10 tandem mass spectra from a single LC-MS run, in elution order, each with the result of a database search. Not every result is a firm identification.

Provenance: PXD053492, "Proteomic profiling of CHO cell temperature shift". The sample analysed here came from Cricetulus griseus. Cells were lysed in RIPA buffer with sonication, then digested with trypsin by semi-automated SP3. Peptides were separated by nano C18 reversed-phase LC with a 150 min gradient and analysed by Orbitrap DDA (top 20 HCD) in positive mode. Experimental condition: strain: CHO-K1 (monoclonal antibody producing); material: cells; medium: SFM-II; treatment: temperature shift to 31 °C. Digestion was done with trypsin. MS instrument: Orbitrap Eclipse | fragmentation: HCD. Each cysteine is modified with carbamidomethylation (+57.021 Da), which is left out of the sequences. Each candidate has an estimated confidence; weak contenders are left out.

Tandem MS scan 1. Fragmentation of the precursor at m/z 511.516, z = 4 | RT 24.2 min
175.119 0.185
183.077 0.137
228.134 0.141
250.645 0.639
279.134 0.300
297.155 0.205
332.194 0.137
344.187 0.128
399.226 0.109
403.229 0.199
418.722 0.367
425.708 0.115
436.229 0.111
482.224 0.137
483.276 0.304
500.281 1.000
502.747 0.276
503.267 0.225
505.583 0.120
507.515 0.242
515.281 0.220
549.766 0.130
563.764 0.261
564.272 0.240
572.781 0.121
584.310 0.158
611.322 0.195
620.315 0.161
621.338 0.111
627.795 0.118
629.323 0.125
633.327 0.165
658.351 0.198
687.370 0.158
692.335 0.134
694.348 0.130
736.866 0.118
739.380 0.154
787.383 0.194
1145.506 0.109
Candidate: KVDTASNQGNKLESAPAQGK
Posterior probability: 90%
Elemental formula: C84H143N27O32
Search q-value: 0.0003
Observed mass: 2042.035 Da
Assignments: y3 +QGK = 332.194; y4 +A = 403.229; y5 +P = 500.281; y5^2 = 250.645; y7 +SA = 658.351; b5 = 515.281; b14^2 = 736.866; b12-17^2 = 620.315; int. PAQ = 297.155

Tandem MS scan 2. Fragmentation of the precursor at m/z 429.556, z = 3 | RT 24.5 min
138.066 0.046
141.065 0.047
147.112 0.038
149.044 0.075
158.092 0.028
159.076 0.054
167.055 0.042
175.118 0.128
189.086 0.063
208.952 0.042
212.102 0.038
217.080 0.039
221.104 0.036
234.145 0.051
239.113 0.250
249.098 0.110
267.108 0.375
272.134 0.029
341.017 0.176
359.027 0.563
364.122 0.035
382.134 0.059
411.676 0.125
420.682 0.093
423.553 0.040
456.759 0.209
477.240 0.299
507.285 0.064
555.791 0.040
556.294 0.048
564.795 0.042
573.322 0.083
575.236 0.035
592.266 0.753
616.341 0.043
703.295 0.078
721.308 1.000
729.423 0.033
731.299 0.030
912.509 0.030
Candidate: GTDTPNKPEISK
Posterior probability: 90%
Elemental formula: C54H91N15O21
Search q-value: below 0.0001
Observed mass: 1285.646 Da
Assignments: y1 +K = 147.112; y2 +S = 234.145; y5 +PEI = 573.322; y8 +PNK = 912.509; y8^2 = 456.759; y9^2 +T = 507.285; y10^2 +D = 564.795; b2 +GT = 159.076; y5-17 = 556.294; y10-18^2 = 555.791; b2-18 = 141.065; prec-18^3 = 423.553

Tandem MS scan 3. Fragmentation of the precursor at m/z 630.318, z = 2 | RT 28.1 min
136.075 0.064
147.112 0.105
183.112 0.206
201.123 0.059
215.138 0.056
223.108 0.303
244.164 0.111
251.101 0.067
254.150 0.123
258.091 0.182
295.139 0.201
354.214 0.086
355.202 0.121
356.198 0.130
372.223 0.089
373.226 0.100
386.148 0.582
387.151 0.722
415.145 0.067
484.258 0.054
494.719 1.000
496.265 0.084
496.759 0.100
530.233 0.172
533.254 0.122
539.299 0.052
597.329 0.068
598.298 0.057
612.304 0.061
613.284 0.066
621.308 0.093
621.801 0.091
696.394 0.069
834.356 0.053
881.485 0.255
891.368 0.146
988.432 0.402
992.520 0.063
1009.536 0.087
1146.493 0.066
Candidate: SYQGQVIAHEK
Posterior probability: 99%
Elemental formula: C55H86N16O18
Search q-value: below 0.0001
Observed mass: 1258.621 Da
Assignments: y1 +K = 147.112; y4 +AHE = 484.258; y5 +I = 597.329; y6 +V = 696.394; y8 +GQ = 881.485; y9 +Q = 1009.536; b2 +SY = 251.101; y9-17 = 992.520; y9-18^2 = 496.265; y9-17^2 = 496.759; a2 = 223.108; prec-18^2 = 621.308; prec-17^2 = 621.801; imm(Y) = 136.075

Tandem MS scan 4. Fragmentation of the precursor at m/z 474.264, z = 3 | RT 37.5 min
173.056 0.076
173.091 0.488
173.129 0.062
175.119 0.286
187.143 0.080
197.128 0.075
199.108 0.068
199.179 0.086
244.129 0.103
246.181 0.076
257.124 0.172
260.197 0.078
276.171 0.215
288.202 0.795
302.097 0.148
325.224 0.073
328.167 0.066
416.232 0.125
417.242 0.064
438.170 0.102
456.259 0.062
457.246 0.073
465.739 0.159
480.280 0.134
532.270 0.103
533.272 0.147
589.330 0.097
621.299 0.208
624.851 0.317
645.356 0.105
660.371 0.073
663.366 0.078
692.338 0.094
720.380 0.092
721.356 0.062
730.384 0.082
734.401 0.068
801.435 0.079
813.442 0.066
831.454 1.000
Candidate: TAAAFKPAGSTSAIK
Posterior probability: 99%
Elemental formula: C63H105N17O20
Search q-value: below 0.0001
Observed mass: 1419.770 Da
Assignments: y2 +IK = 260.197; y7 = 663.366; y8 +A = 734.401; y9 +P = 831.454; y9^2 = 416.232; y10^2 +K = 480.280; y12^2 +AF = 589.330; y13^2 +A = 624.851; y14^2 +A = 660.371; b2 +TA = 173.091; b3 +A = 244.129; y7-18 = 645.356; y9-18 = 813.442; int. FK = 276.171

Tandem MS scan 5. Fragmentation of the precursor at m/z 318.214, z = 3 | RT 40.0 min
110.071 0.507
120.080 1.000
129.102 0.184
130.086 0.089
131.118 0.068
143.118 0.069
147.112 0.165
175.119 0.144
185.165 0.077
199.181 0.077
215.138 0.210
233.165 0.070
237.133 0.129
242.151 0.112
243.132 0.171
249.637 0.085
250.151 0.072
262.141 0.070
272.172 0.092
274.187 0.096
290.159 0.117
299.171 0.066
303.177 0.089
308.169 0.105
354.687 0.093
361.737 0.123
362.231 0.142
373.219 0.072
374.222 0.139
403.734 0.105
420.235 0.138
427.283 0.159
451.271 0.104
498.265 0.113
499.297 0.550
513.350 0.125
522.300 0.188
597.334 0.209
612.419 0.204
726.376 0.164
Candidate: VLQVLKPR
Posterior probability: 90%
Elemental formula: C44H81N13O10
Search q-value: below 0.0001
Observed mass: 951.620 Da
Assignments: y1 +R = 175.119; y2 +P = 272.172; y4 +LK = 513.350; y5 +V = 612.419; y7^2 +LQ = 427.283; y6-17^2 = 362.231; a2 = 185.165

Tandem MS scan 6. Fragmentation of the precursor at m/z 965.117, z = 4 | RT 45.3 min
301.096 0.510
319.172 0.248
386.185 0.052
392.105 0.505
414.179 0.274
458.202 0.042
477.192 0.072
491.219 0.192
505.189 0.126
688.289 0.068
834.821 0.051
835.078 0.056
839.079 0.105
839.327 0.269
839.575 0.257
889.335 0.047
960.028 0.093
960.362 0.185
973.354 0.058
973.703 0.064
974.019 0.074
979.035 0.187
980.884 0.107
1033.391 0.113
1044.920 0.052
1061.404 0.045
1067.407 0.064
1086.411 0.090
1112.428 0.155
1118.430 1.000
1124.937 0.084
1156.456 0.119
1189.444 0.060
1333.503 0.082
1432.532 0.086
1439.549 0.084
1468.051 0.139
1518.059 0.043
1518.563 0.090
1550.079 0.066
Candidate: ACCLPGTYGPDCQECQGGSQRPCSGNGHCDGDGSR
Posterior probability: 90%
Elemental formula: C146H225N53O59S6
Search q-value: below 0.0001
Observed mass: 3856.439 Da
Assignments: y3 +GSR = 319.172; y5 +GD = 491.219; y9 = 960.362; y19^2 = 980.884; y20^2 +Q = 1044.920; y21^2 +C = 1124.937; y22^2 +E = 1189.444; y24^2 +CQ = 1333.503; y24^3 = 889.335; y26^2 +PD = 1439.549; y26^3 = 960.028; y27^2 +G = 1468.051; y27^3 = 979.035; y28^3 +Y = 1033.391; y31^3 +PGT = 1118.430; b3 +ACC = 392.105; b4 +L = 505.189; a4 = 477.192

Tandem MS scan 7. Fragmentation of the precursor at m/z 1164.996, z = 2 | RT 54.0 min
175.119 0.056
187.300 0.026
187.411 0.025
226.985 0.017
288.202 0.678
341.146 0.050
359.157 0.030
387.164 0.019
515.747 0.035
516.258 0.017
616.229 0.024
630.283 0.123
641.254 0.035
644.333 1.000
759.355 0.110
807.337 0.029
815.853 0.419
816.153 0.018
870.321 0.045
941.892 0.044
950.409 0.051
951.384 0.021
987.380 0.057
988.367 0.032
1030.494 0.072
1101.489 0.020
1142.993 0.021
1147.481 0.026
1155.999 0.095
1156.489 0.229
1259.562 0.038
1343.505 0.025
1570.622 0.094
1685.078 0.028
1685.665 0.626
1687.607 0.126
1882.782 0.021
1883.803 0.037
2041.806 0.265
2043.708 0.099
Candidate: [Acetyl]-SATGAPGDAQGDNDRDDPSGDLR
Posterior probability: 90%
Elemental formula: C90H141N31O42
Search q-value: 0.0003
Observed mass: 2327.977 Da
Assignments: y1 +R = 175.119; y2 +L = 288.202; y6 = 644.333; y7 +D = 759.355; y9 +RD = 1030.494; y11 +ND = 1259.562; y11^2 = 630.283; y15^2 = 815.853; y18^2 +PGD = 950.409; b4 = 359.157; b16 = 1570.622; b17 +D = 1685.665; b21 = 2041.806; y15-17^2 = 807.337; y18-17 = 1882.782; y18-17^2 = 941.892; b4-18 = 341.146; prec-18^2 = 1155.999; prec-17^2 = 1156.489; int. DRD = 387.164

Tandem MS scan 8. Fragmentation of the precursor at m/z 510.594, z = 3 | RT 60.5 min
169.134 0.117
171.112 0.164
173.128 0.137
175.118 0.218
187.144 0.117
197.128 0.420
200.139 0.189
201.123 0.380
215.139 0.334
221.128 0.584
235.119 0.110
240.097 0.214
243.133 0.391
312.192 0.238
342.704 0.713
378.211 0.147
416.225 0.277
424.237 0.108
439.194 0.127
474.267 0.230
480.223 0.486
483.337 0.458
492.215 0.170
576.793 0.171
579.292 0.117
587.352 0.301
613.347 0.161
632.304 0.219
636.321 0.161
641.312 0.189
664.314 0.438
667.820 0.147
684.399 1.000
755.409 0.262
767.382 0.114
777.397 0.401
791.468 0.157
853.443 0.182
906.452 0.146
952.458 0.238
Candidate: EQEQFLAASLHTR
Posterior probability: 65%
Alternative assignments: NLLHVTDTGVGM[Oxidation]TR 15%
The evidence is split between these peptides.
Observed mass: 1528.760 Da
Assignments (best match): y1 +R = 175.118; y5 = 613.347; y7 +AA = 755.409; y7^2 = 378.211; b2-18 = 240.097

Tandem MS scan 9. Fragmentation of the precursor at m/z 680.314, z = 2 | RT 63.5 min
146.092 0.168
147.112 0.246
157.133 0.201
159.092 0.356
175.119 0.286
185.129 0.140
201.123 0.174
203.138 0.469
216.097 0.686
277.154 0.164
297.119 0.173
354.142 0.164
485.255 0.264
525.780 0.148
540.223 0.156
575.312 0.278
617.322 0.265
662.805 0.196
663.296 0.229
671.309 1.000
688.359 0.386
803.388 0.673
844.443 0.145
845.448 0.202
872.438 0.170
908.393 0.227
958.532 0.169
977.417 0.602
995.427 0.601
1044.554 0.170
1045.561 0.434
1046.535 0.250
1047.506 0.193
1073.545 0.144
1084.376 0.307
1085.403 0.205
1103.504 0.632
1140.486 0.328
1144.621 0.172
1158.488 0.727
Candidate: QQGGWDAEELAR
Posterior probability: 90%
Elemental formula: C57H86N18O21
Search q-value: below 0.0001
Observed mass: 1358.613 Da
Assignments: y1 +R = 175.119; y5 = 617.322; y6 +A = 688.359; y7 +D = 803.388; y10 +GGW = 1103.504; b3-17 = 297.119; b4-17 = 354.142; b5-17 = 540.223; prec-18^2 = 671.309; imm(W) = 159.092

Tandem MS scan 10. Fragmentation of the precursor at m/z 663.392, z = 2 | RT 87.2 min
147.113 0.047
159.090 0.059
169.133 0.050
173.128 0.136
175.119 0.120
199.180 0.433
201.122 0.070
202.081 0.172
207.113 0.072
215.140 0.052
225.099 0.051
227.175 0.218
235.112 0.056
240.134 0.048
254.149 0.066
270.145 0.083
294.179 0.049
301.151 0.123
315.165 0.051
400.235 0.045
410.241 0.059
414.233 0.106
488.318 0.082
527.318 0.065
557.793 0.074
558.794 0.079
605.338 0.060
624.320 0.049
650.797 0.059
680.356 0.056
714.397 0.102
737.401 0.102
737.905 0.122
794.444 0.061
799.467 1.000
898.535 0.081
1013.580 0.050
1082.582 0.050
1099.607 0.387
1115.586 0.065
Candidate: IISNVPVDSLIR
Posterior probability: 90%
Elemental formula: C59H104N16O18
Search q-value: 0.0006
Observed mass: 1324.769 Da
Assignments: y1 +R = 175.119; y4 +SLI = 488.318; y7 +PVD = 799.467; y7^2 = 400.235; y8 +V = 898.535; y10 +SN = 1099.607; b2 +II = 227.175; b5 +SNV = 527.318; y10-17 = 1082.582; b4-18 = 410.241; a2 = 199.180; int. IS-28 = 173.128; int. IS = 201.122; int. SN = 202.081; int. SNV = 301.151; int. ISN = 315.165; int. ISNV = 414.233